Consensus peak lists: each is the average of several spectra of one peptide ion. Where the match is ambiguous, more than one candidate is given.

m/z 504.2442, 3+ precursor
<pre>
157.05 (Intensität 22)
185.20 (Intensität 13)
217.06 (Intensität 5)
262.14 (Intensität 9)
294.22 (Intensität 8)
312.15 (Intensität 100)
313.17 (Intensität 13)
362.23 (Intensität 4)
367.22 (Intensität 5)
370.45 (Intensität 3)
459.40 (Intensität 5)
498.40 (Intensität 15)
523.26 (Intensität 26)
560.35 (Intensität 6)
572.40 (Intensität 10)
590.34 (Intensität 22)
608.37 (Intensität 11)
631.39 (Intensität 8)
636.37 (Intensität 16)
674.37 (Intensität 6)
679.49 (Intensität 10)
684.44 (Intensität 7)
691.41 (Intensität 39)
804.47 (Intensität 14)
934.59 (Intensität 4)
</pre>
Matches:
  PM[+15.9949]MFLALTYDHR - 50%
  PMM[+15.9949]FLALTYDHR - 45%
Peak assignments, assuming the first:
mz,ion
157.05,y(2)²⁺ or y(1)-H2O
217.06,a(2)
262.14,b(4)²⁺
294.22,y(2)-H2O
312.15,y(2)
498.40,p-H2O³⁺
523.26,b(4)
572.40,y(4)-H2O
590.34,y(4)
608.37,a(5)
636.37,b(5)
674.37,y(5)-NH3
691.41,y(5)
804.47,y(6)

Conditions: Biological source: Zea mays. Fragment ions were generated by HCD. Fragment m/z values are accurate only to about 0.5.